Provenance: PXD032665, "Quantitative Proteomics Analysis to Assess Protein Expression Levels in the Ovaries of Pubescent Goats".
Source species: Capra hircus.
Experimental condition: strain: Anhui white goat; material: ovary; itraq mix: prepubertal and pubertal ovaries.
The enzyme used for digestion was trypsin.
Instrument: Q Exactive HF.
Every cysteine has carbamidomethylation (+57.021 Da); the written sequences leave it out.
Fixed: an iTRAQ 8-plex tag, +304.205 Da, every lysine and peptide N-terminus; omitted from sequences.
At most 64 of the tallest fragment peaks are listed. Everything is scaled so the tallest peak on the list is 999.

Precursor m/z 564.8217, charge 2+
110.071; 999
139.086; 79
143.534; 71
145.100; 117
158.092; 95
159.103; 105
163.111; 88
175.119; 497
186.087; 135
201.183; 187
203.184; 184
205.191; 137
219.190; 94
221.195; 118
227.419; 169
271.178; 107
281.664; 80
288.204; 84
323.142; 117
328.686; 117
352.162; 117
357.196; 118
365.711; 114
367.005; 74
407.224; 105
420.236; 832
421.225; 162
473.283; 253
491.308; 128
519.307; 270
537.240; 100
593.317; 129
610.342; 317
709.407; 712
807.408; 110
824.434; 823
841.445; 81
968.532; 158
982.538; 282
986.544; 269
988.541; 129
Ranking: {"DVHGQLR": "99%"}
Modifications: only the fixed ones
Calculated mass: 1127.6354 Da
Precursor mass error: -5.8 ppm
Intensity explained: 55%
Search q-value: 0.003
Order taken from the database: none
Fragment assignments: 110.071 [imm. H]; 158.092 [y1-NH3]; 175.119 [y1]; 186.087 [internal-GQ]; 271.178 [y2-NH3]; 288.204 [y2]; 357.196 [b4 2+]; 420.236 [b1]; 421.225 [b5 2+]; 473.283 [y4]; 491.308 [a2]; 519.307 [b2]; 593.317 [y5-NH3]; 610.342 [y5]; 709.407 [y6]; 841.445 [b5]